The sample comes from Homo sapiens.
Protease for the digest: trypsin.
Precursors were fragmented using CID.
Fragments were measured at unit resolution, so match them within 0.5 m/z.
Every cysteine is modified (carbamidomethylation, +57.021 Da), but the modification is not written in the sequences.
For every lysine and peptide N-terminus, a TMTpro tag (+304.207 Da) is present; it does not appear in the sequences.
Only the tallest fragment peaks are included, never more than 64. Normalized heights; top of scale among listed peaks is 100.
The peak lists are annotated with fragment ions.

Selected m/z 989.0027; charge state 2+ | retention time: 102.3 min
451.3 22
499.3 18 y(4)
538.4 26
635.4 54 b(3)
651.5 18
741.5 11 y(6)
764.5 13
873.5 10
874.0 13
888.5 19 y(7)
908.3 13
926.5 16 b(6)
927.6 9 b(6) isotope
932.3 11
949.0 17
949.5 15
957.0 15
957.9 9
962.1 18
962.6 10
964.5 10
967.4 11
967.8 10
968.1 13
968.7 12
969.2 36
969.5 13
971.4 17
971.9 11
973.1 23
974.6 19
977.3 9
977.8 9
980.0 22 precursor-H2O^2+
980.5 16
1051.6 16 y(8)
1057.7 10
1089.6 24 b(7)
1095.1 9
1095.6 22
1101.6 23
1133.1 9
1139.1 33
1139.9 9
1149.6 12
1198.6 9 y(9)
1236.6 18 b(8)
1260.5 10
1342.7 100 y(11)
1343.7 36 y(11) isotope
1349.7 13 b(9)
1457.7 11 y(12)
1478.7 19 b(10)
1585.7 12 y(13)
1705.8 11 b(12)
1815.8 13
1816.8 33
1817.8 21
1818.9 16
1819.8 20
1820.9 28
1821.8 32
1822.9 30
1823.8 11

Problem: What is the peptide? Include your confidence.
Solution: SQDGSFYFLELNPR (99%)

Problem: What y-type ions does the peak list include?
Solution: y4, y6, y7, y8, y9, y11, y12 and y13.